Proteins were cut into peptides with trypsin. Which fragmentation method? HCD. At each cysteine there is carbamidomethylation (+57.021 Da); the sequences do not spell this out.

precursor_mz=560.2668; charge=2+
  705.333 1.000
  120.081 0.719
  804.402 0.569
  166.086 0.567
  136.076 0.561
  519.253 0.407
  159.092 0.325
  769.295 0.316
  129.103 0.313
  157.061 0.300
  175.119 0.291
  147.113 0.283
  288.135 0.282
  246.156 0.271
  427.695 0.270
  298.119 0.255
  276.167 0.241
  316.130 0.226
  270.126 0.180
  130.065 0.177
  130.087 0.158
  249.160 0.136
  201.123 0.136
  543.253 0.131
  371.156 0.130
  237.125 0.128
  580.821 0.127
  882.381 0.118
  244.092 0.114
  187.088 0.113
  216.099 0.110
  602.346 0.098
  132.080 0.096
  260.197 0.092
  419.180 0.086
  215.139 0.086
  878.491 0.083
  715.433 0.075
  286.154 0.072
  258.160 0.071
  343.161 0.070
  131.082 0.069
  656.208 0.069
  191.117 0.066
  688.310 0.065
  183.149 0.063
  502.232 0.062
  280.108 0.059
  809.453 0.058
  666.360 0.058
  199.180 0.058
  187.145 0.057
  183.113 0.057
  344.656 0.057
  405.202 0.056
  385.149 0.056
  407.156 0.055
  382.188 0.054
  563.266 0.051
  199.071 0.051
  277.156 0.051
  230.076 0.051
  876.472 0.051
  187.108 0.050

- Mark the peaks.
  imm. W (159.09), y1 (175.12), y2-18 (258.16), y2 (276.17), a2 (288.14), b2-18 (298.12), b2 (316.13), y5-17(2+) (344.66), y4 (519.25), y5-17 (688.31), y5 (705.33), y6 (804.40)

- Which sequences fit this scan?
  EWVWNETR [0.99]

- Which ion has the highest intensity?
  At m/z 705.333 the ion is y5, which denotes the last 5 residues (WNETR), charge 1+.

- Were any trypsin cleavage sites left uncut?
  No missed cleavages.

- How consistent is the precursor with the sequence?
  Calculated m/z: 560.2645; error: +4.1 ppm.